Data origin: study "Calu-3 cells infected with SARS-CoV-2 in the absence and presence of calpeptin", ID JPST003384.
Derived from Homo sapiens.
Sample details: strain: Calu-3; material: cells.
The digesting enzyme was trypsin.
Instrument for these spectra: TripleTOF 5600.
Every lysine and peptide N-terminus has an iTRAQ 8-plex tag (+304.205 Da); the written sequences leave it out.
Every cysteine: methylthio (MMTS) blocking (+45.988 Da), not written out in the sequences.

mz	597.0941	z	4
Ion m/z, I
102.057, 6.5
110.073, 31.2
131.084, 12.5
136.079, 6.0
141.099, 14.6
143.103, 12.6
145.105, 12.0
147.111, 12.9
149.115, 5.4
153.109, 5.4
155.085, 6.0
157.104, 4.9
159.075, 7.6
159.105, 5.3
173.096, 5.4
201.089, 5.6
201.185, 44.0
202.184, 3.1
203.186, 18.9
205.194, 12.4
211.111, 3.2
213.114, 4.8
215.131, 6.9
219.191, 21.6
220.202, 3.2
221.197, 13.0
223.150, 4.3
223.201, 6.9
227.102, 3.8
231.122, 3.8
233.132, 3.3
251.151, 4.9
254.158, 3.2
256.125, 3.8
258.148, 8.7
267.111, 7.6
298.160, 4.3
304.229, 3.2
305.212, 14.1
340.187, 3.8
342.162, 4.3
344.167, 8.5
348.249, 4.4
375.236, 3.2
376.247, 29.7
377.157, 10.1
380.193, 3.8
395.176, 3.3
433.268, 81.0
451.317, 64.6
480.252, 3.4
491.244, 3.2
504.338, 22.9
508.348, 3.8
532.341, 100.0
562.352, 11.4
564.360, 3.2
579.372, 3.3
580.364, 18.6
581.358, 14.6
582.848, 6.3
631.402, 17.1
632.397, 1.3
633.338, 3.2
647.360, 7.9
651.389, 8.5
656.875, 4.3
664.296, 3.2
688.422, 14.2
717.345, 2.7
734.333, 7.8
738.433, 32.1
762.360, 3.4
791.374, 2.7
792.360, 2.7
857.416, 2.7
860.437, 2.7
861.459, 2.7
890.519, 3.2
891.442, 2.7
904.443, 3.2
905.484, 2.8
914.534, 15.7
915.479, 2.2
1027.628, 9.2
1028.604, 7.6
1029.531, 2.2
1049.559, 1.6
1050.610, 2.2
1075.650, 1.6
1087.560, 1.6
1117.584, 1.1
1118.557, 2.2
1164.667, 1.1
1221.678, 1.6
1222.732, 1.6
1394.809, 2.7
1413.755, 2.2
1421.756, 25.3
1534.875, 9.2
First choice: AGVVGPELHEQLLSAEK
ID confidence: very high, 99%
Calculated mass: 2384.3525 Da
Error: -2.2 ppm
Share of listed intensity explained: 57%
Bond coverage: 15 of 16
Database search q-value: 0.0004
From protein: Plectin (PLEC, Q15149)
Location: 3552-3568
Organism: Homo sapiens
Explained peaks: 110.073 immonium H, 159.075 int. SA, 201.089 int. AE, 227.102 int. PE, 251.151 int. LH, 267.111 int. HE, 305.212 cleaved tag, 340.187 int. PEL, 348.249 a1, 376.247 b1, 380.193 int. ELH, 433.268 b2, 451.317 y1, 504.338 a3, 532.341 b3, 562.352 y2-H2O, 580.364 y2, 582.848 b9^2, 631.402 b4, 647.360 b10^2, 651.389 y3, 688.422 b5, 738.433 y4, 914.534 b7, 1027.628 b8, 1075.650 y7-NH3, 1164.667 b9, 1221.678 y8, 1421.756 b11, 1534.875 b12